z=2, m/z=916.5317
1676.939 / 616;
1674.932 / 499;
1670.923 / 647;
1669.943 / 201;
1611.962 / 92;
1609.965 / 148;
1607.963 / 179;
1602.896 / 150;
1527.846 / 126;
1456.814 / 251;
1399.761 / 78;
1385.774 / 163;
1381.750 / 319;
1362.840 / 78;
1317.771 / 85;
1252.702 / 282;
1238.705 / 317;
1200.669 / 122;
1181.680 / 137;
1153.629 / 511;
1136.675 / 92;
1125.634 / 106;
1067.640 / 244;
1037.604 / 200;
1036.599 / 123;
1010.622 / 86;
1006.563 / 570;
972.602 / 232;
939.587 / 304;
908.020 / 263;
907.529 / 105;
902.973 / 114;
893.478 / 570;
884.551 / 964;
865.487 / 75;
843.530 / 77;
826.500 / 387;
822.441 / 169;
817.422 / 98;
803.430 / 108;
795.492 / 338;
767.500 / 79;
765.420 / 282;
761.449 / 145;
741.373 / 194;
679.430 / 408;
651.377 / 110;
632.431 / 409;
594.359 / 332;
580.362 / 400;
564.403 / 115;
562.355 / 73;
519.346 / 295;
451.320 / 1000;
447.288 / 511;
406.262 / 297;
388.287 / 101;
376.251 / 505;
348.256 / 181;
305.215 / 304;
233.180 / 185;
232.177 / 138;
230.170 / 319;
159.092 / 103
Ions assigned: y1 +K(tmtpro) = 451.32, y2 +E = 580.36, y3 +V = 679.43, y4 +F = 826.50, y5 +L = 939.59, y6 +A = 1010.62, y7 +G = 1067.64, y8 +N = 1181.68, y9 +G = 1238.71, y10 +F = 1385.77, y11 +A = 1456.81, b1 +(tmtpro)-A = 376.25, b2 +A = 447.29, b3 +F = 594.36, b4 +G = 651.38, b5 +N = 765.42, b6 +G = 822.44, b7 +A = 893.48, b8 +L = 1006.56, b9 +F = 1153.63, b10 +V = 1252.70, b11 +E = 1381.75, y2-H2O = 562.36, a1 = 348.26, a7 = 865.49, a9 = 1125.63, p-H2O^2 = 907.53, p-NH3^2 = 908.02, intact tag = 305.22
Proposed peptides: {"(tmtpro)-AAFGNGALFVEK(tmtpro)": 0.99}
Formula: C73[13C]14H136N16[15N]4O22
Cleavages seen: 11 of 11
Observed mass: 1831.049 Da
Termini: one end was not made by the enzyme
Residues whose order the peaks leave open: none

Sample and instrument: The material is from Mus musculus. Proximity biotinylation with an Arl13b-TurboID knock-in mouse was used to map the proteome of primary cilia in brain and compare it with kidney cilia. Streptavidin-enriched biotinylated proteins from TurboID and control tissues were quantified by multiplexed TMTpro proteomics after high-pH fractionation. Recorded for this sample: extract: streptavidin-enriched biotinylated proteins; fraction: fraction 9. Proteins were digested with trypsin. Peptide fragmentation: HCD.